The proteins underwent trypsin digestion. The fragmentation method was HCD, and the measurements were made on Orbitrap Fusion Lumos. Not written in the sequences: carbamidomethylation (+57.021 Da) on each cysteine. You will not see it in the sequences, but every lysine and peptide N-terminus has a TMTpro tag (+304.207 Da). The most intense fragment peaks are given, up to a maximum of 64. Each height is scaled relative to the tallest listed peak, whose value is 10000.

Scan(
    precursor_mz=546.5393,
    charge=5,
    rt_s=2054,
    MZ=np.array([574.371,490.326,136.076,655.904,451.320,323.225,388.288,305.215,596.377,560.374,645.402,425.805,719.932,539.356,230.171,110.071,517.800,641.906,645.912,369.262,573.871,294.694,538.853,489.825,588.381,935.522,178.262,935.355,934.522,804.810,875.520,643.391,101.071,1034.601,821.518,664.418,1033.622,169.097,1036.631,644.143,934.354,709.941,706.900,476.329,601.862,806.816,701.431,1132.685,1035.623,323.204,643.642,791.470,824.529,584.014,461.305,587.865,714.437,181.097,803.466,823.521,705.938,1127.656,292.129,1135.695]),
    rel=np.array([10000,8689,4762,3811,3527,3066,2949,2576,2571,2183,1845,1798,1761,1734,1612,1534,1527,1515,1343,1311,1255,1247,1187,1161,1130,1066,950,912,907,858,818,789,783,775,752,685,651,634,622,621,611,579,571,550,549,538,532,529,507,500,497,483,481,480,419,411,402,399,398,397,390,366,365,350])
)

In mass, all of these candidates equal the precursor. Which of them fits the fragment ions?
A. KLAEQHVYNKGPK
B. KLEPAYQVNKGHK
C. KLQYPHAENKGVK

The answer is KLEPAYQVNKGHK, option B.

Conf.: 0.99
What each peak is: b5++ = 574.371; b3++ = 490.326; immonium Y = 136.076; b6++ = 655.904; y1 = 451.320; whole tag = 305.215; y5++ = 596.377; y3 = 645.402; b2++ = 425.805; b7++ = 719.932; y4++ = 539.356; immonium H = 110.071; y6++ = 645.912; b1++ = 369.262; y2++ = 294.694; b4++ = 538.853; y2 = 588.381; y10++ = 875.520; immonium Q = 101.071; int(PA) = 169.097; y7++ = 709.941; y7-NH3++ = 701.431; y3++ = 323.204; y8++ = 791.470; y10+++ = 584.014; y5-NH3++ = 587.865; b11+++ = 714.437; int(YQ) = 292.129